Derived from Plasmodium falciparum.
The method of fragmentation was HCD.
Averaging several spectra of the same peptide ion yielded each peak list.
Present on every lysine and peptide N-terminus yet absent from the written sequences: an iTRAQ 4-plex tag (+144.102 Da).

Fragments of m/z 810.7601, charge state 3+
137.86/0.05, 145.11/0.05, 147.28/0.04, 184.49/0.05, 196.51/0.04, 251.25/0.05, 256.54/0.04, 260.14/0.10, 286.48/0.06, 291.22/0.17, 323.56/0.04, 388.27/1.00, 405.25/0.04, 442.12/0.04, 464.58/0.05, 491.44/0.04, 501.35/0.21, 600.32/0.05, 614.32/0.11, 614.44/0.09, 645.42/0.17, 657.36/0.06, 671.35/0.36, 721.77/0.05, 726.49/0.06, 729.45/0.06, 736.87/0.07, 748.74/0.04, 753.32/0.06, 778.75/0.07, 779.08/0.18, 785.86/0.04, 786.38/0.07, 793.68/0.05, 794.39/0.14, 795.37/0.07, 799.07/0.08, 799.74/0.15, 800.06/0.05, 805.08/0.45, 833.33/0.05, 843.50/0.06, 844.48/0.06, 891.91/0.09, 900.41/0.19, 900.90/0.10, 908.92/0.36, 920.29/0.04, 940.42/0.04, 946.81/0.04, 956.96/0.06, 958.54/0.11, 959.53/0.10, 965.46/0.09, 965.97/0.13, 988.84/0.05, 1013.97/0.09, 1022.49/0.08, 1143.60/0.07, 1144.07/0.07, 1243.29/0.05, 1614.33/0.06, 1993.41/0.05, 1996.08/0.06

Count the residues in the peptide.
17 residues in total.

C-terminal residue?
Lysine, K.

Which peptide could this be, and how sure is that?
#1 DIKPQENNNMDNDILPK, probability 0.99

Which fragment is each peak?
145.11 = whole tag; 260.14 = b1; 291.22 = y1; 388.27 = y2; 501.35 = y3; 614.32 = b8++; 614.44 = y4; 645.42 = b3; 671.35 = b9++; 729.45 = y5; 736.87 = b10++; 785.86 = b11-NH3++; 794.39 = b11++; 805.08 = p-NH3+++; 843.50 = y6; 900.41 = b13-NH3++; 900.90 = b13-NH3++ isotope; 908.92 = b13++; 956.96 = b14-NH3++; 958.54 = y7; 959.53 = y7 isotope; 965.46 = b14++; 965.97 = b14++ isotope

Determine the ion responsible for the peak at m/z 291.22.
Peak m/z 291.22 -> y1: the last residue (K), charge 1+.

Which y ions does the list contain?
y1, y2, y3, y4, y5, y6 and y7.